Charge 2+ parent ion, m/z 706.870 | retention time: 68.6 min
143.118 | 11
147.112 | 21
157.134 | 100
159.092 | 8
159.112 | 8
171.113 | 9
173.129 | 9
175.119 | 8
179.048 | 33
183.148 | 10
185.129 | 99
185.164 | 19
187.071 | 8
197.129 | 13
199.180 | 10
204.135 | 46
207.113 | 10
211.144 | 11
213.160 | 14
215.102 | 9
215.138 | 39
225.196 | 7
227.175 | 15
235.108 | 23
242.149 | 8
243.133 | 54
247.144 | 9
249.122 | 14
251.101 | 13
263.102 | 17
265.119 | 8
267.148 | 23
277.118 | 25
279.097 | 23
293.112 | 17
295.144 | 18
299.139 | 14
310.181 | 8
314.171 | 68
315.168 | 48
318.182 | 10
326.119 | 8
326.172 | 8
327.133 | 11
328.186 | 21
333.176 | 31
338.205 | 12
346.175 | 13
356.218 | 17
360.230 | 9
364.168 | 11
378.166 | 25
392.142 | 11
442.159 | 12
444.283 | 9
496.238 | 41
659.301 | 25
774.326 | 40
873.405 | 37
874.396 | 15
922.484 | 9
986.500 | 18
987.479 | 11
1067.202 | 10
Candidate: ALELLVDYYEGK
Match probability: 0.99
Not ruled out: none close
Modifications: none; Formula: C66H101N13O21; Cleavages seen: 9 of 11; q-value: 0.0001; Species: Madurella mycetomatis; Measured neutral mass: 1411.725 Da
Matched peaks: a2 at 157.13 | b2 at 185.13 | b3 at 314.17 | int. LE at 243.13 | y3-H2O at 315.17 | y2 at 204.14 | y4 at 496.24 | y6 at 774.33 | int. LE-CO at 215.14 | y7 at 873.41 | y3 at 333.18 | int. VDY at 378.17 | y5 at 659.30 | int. DY at 279.10 | y1 at 147.11 | int. LVD at 328.19 | int. LV-CO at 185.16 | int. LEL at 356.22 | int. YE at 293.11 | int. LL at 227.18 | int. YY-CO at 299.14 | int. LV at 213.16 | int. DY-CO at 251.10 | int. DYY at 442.16 | int. LEL-H2O at 338.21 | int. YY at 327.13 | int. LL-CO at 199.18 | int. VD at 215.10 | int. EG at 187.07 | int. YE-CO at 265.12

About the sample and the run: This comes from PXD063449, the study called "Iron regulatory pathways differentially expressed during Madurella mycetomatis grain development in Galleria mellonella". The sample was prepared from Madurella mycetomatis. The sample: strain: MM55; material: mycelia; treatment: iron limitation; time: 7 days; medium: iron-deplete yeast nitrogen base with glucose and glutamine, pH 6.5; extract: SDS lysate, FASP tryptic digest. enzyme=trypsin. Data were collected with HCD fragmentation on Q Exactive.